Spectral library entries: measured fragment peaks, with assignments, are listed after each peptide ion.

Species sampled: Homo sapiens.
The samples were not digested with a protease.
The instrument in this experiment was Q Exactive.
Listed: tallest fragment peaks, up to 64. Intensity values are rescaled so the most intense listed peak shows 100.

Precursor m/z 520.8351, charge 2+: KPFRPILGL
120.078:1
129.102:7
132.102:3 y1
143.118:1
149.045:2
167.055:6
171.113:1 y2-H2O
189.123:5 y2
223.063:1
226.155:1 b2
240.096:1
281.051:1
300.062:14
301.059:5
335.103:1
344.976:2
346.974:2
359.028:2
361.026:1
401.228:2 PFR internal
415.035:1
416.036:4
417.033:2
472.266:1
477.183:2
511.829:4 prec-H2O^2
529.324:1 b4
563.094:1
597.115:17
611.366:3 PFRPI internal
668.446:2 y6
690.945:3
696.457:1
711.466:3 a6
719.049:3
722.434:1 b6-NH3
724.451:6 PFRPIL internal
739.461:6 b6
781.472:4
796.408:5
799.484:2
814.422:5
815.512:14 y7
824.550:6 a7
826.504:2
835.521:2 b7-NH3
852.545:11 b7
874.431:1
892.440:1
892.541:1 b8-NH3
899.508:6
909.573:8 b8
912.565:100 y8
927.504:5
927.578:2
989.498:1
1005.623:1
1023.639:17
1040.660:40 prec
Match confidence: 0.99

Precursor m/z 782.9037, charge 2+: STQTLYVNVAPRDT
136.075:2 Imm-Y
143.081:1
161.092:1 a2
171.076:4 b2-H2O
189.088:2 b2
212.103:4 TQ-H2O internal
230.114:4 TQ internal
299.135:4 b3-H2O
313.090:3
313.150:2
317.145:4 b3
325.189:1
367.196:1
378.203:2 TLY internal
382.169:2
384.125:4
385.209:1
391.193:2 y3
400.183:12 b4-H2O
418.193:10 b4
471.221:3 y4-NH3
477.254:2
485.272:1
486.258:1
488.247:37 y4
495.256:4
497.212:1
503.281:3 a5
513.267:10 b5-H2O
531.277:4 b5
559.283:30 y5
658.348:8 y6
676.333:4 b6-H2O
694.349:3
747.329:1
747.388:1
755.372:2 y7-NH3
757.385:2
772.395:37 y7
854.438:1 y8-NH3
871.463:46 y8
882.432:1
939.482:1
972.520:1
988.523:1
989.508:1
1006.530:3
1007.512:1
1017.513:1
1034.527:100 y9
1147.615:32 y10
1230.651:1 y11-H2O
1248.661:27 y11
1250.656:2
1340.692:3
1358.708:5 y12-H2O
1359.687:2 y12-NH3
1376.716:3 y12
Match confidence: 0.99